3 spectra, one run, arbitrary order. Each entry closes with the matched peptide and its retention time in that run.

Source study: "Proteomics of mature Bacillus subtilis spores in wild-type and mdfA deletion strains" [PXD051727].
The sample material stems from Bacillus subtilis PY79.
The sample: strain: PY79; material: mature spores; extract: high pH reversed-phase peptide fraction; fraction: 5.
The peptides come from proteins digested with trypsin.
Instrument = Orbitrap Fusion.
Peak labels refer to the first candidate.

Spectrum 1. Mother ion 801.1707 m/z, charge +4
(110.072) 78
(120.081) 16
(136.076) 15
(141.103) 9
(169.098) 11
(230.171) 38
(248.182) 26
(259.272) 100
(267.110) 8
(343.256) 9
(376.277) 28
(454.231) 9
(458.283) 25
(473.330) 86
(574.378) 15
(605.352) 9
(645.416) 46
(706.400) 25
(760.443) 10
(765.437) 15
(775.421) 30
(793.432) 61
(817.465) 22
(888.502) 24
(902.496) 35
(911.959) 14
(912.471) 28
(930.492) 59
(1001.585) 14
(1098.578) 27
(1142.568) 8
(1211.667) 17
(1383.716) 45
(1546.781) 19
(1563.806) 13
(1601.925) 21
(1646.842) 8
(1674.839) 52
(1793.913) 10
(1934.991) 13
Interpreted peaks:
376.277: y1 +K(tmt)
473.330: y2 +P
574.378: y3 +T
645.416: y4 +A
760.443: y5 +N(deam)
817.465: y6 +G
888.502: y7 +A
1001.585: y8 +I
343.256: b1 +(tmt)-L
458.283: b2 +D
605.352: b3 +F
706.400: b4 +T
793.432: b5 +S
930.492: b6 +H
1098.578: b8 +PA
1211.667: b9 +L
1383.716: b11 +GD
1546.781: b12 +Y
1674.839: b13 +Q
1934.991: b15 +FL
775.421: b5-H2O
765.437: a5
902.496: a6
1646.842: a13
141.103: PA-CO internal
169.098: PA internal
267.110: HE internal
454.231: PALGD internal
110.072: imm H
120.081: imm F
136.076: imm Y
230.171: whole tag
Candidates, best first:
  (tmt)-LDFTSHPALGDYQFLHEIAGN(deam)ATPK(tmt) (confidence 99%)
Elution time: 88.5 minutes

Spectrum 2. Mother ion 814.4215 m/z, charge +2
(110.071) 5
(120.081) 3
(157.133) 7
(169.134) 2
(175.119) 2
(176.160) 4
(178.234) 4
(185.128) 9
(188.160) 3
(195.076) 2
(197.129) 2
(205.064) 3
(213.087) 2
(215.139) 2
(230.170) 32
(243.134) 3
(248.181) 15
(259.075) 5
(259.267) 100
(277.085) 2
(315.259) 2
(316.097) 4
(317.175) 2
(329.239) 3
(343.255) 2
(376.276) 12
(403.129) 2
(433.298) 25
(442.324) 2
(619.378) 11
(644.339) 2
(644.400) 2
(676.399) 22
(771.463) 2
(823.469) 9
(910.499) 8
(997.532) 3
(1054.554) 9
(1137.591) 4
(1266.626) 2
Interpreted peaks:
376.276: y1 +K(tmt)
433.298: y2 +G
619.378: y3 +W
676.399: y4 +G
823.469: y5 +F
910.499: y6 +S
997.532: y7 +S
1054.554: y8 +G
185.128: b2 +LA
1137.591: y9-CH4SO
1266.626: y10-CH4SO
157.133: a2
120.081: imm F
230.170: whole tag
Candidates, best first:
  LAIEM(ox)GSSFGWGK(tmt) (confidence 99%)
Elution time: 63.3 minutes

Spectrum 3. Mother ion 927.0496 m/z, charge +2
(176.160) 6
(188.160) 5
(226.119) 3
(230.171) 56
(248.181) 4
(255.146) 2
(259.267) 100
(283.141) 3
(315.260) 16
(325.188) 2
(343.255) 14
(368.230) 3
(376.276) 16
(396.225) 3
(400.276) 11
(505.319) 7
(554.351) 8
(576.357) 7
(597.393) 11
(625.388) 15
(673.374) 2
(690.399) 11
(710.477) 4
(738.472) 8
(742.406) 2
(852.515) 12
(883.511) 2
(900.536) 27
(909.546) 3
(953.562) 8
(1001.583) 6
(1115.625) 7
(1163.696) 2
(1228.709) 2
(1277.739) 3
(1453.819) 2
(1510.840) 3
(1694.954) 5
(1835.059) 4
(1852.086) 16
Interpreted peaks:
376.276: y1 +K(tmt)
505.319: y2 +E
576.357: y3 +A
690.399: y4 +N
900.536: y6 +PI
1001.583: y7 +T
1115.625: y8 +N
1228.709: y9 +I
1453.819: y12 +PGA
1510.840: y13 +G
343.255: b1 +(tmt)-I
400.276: b2 +G
554.351: b4 +PG
625.388: b5 +A
738.472: b6 +I
852.515: b7 +N
953.562: b8 +T
1163.696: b10 +PI
1277.739: b11 +N
673.374: y4-NH3
883.511: y6-NH3
315.260: a1
597.393: a5
710.477: a6
226.119: PGA internal
283.141: GPGA internal
325.188: PIN internal
396.225: PINA internal
230.171: whole tag
Candidates, best first:
  (tmt)-IGPGAINTPINAEK(tmt) (confidence 99%)
Elution time: 60.2 minutes